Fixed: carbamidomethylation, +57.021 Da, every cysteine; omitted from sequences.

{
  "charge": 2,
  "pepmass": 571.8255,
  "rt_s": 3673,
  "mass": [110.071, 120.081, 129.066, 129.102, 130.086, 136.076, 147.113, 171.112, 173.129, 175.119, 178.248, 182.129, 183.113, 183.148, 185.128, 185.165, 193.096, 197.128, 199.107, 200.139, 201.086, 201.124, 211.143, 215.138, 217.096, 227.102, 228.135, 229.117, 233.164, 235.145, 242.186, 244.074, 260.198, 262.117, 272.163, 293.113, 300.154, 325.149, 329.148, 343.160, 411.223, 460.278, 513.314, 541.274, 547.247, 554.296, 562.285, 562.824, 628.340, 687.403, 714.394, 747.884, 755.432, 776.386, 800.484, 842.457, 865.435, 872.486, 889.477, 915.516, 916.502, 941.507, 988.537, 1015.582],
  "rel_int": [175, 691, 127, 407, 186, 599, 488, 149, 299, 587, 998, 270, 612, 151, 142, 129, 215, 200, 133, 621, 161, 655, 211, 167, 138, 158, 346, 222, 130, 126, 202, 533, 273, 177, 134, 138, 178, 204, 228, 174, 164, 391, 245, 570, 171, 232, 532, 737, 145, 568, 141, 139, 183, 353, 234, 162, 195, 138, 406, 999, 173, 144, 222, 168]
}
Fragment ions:
147.11 → y1
260.20 → y2
460.28 → y4
687.40 → y6
800.48 → y7
915.52 → y8
228.14 → b2
343.16 → b3
129.10 → y1-H2O
130.09 → y1-NH3
242.19 → y2-H2O
325.15 → b3-H2O
865.44 → b8-H2O
200.14 → a2
562.82 → precursor-H2O++
What it could be:
- QVN[+0.9840]LNIAEIK - 98%
Modifications: deamidation on N3 | Theoretical neutral mass: 1141.6343 Da | Precursor error: +1.9 ppm | Intensity explained: 31% | Protein: Small ribosomal subunit protein uS3 (rpsC, Q2RFQ3) | Residues: 97-106 | Organism: Moorella thermoacetica | Precursor neutral mass: 1141.636 Da

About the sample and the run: The sample was prepared from Moorella thermoacetica ATCC 39073. Experimental condition: strain: ATCC 39073. Proteolysis: trypsin. Data were collected with HCD fragmentation on Orbitrap Fusion Lumos.